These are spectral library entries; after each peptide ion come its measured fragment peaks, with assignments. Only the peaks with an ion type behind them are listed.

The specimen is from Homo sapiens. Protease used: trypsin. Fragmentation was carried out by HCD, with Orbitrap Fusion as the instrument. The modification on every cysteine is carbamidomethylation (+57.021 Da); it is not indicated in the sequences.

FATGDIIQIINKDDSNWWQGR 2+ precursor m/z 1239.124
175.120 27 y1+
232.141 16 y2+
492.211 22 b5+
546.283 16 y4+
577.298 22 a6+
587.285 19 b6-H2O+
605.297 37 b6+
718.380 15 b7+
933.438 46 y7+
936.976 14 y15++
1048.465 35 y8+
1163.503 45 y9+
1230.603 61 p-NH3++
1291.589 29 y10+
1388.595 22 y11-NH3+
1405.630 100 y11+
1518.715 95 y12+
1544.811 24 b14+
1742.822 27 y14-NH3+
1759.869 64 y14+
Match confidence: high, 99%